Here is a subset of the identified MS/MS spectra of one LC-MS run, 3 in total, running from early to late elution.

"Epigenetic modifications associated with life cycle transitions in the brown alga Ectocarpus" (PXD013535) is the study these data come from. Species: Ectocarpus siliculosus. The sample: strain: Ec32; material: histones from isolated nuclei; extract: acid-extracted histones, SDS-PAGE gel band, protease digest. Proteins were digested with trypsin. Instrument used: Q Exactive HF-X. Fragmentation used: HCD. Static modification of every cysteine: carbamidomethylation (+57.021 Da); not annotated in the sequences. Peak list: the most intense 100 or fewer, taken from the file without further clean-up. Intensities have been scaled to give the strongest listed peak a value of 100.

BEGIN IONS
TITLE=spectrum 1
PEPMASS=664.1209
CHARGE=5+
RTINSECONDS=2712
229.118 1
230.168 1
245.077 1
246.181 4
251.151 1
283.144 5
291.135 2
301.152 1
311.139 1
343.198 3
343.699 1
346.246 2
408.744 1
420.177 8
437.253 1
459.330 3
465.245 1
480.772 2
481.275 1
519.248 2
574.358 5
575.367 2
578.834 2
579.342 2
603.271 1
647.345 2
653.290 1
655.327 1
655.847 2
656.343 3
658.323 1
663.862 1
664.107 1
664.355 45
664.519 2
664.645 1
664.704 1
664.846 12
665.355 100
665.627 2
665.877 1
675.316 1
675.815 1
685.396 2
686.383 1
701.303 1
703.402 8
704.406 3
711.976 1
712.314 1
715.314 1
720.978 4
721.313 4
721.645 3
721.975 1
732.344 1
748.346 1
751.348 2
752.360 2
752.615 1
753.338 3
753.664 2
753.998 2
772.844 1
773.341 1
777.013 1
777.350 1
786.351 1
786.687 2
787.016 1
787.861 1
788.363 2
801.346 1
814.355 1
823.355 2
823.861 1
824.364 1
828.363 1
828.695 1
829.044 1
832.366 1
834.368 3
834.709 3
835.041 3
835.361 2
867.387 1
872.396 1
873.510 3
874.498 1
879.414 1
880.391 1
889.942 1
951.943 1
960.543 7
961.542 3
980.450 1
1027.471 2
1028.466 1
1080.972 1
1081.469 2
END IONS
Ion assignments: y_3 +KAK (346.246); y_4 +I (459.330); y_4^2 (230.168); y_5 +D (574.358); y_6 +E (703.402); y_7^2 +L (408.744); y_8 +G (873.510); y_8^2 (437.253); y_9 +S (960.543); y_9^2 (480.772); y_11^2 +PV (578.834); b_2 +FY (311.139); b_14^2 (823.355); b_18^2 (1080.972); b_18^3 (720.978); b_19^3 +P (753.338); b_20^3 +V (786.351); b_22^3 +SG (834.368); y_6-H2O (685.396); y_6-H2O^2 (343.198); b_7-H2O (867.387); b_14-H2O^2 (814.355); a_2 (283.144); DI internal (229.118); DE internal (245.077); y_6-H2O^2+i (343.699); y_9^2+i (481.275); y_5+i (575.367); y_6+i (704.406); b_18^3+i (721.313); b_18^3+2i (721.645); b_18^3+3i (721.975); b_20^3+i (786.687); b_20^3+2i (787.016); b_14^2+i (823.861); b_14^2+2i (824.364); b_22^3+i (834.709); b_22^3+2i (835.041); y_9+i (961.542); b_18^2+i (1081.469)
Call: FYK[+14.0157]DESTFCHASGTKEEEPVSGLEDIKAK (fairly confident)
Mods: methylation on K3
Explained intensity: 28%
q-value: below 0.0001
Observed mass: 3315.568 Da

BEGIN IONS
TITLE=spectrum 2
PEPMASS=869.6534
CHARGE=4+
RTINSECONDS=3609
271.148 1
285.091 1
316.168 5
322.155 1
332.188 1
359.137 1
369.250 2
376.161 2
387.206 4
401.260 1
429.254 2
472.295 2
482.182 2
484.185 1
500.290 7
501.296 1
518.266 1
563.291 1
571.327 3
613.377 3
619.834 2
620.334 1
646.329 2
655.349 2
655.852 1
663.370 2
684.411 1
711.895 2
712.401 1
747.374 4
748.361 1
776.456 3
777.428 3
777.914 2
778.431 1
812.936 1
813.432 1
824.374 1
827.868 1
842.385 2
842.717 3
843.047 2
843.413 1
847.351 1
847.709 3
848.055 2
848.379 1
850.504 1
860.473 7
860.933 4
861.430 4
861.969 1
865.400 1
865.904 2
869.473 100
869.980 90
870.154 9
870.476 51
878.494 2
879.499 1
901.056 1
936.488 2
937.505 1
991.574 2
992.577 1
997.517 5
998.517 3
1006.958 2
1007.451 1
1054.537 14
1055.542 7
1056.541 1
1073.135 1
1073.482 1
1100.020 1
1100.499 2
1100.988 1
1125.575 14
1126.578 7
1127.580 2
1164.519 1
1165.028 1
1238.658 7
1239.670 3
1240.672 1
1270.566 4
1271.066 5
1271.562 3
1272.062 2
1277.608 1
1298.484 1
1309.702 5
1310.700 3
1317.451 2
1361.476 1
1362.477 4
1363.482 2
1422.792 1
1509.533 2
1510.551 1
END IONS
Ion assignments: y_14^2 (827.868); y_17^2 +TEK (1006.958); y_18^2 +W (1100.020); y_19^2 +E (1164.519); y_21^2 +PD (1270.566); b_6 (663.370); b_6^2 (332.188); b_7 +L (776.456); b_8 +C (936.488); b_11 +PDE (1277.608); parent-NH3^4 (865.400); y_17^2+i (1007.451); y_19^2+i (1165.028); y_21^2+i (1271.066); y_21^2+2i (1271.562); y_21^2+3i (1272.062)
Call: RHNALALCPDEWTEKWDEDRDEGTYAGIK (fairly confident)
Mods: only the fixed ones
Explained intensity: 7%
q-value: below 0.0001
Observed mass: 3474.584 Da
Further peaks fit a co-eluting peptide: IAMLAIAGHLTQQNTR, 2+, precursor 869.48. Ions: b_3 (316.168); b_4 (429.254); b_5 (500.290); y_4 (518.266); b_6 (613.377); y_5 (646.329); b_7 (684.411); y_6 (747.374); b_9 (878.494); b_10 (991.574); y_8 (997.517); y_9 (1054.537); y_10 (1125.575); y_11 (1238.658); y_12 (1309.702); y_13 (1422.792)

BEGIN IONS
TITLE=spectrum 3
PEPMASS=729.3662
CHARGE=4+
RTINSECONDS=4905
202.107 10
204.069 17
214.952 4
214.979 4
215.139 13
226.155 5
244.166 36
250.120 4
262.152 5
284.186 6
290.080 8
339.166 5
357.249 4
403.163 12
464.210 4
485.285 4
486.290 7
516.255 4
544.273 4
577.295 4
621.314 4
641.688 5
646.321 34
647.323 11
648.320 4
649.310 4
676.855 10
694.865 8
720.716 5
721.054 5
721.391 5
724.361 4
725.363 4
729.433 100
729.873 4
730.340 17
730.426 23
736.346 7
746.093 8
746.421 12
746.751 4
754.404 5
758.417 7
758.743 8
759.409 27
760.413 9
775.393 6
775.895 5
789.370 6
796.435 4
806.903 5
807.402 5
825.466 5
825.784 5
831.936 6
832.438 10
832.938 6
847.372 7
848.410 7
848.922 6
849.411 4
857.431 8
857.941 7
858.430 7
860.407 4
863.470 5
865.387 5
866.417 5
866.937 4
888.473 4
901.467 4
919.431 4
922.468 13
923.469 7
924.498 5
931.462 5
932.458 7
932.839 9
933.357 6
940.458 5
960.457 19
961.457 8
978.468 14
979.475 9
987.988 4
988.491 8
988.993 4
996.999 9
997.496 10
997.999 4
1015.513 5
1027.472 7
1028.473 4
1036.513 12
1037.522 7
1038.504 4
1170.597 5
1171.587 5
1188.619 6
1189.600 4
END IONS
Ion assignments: y_2 +PK (244.166); y_3 +I (357.249); y_4 +E (486.290); y_5 +C (646.321); y_6 +I (759.409); y_7 +Y (922.468); y_8 +N (1036.513); b_7 (865.387); b_8 +I (978.468); b_10 +PL (1188.619); b_15^3 (544.273); b_18^2 +TFN (996.999); y_2-H2O (226.155); b_7-H2O (847.372); b_8-H2O (960.457); b_10-H2O (1170.597); b_15-H2O^2 (806.903); b_16-H2O^2 (857.431); b_17-NH3^2 (931.462); b_18-H2O^2 (987.988); b_18-NH3^2 (988.491); a_2 (215.139); ICE internal (403.163); PWHDI internal (649.310); y_5+i (647.323); y_6+i (760.413); b_15-H2O^2+i (807.402); y_7+i (923.469); b_8-H2O+i (961.457); b_8+i (979.475); b_18-NH3^2+i (988.993); b_18^2+i (997.496); b_18^2+2i (997.999); y_8+i (1037.522)
Call: EISPWHDIPLKAGADTFNYICEIPK (confident)
Mods: only the fixed ones
Explained intensity: 41%
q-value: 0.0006
Observed mass: 2913.436 Da
Further peaks fit a co-eluting peptide: GVIGYTEEPLVSTDFISDSR, 3+, precursor 729.03. Ions: y_2 (262.152); y_4 (464.210); y_5 (577.295); y_6 (724.361); y_9 (1027.472)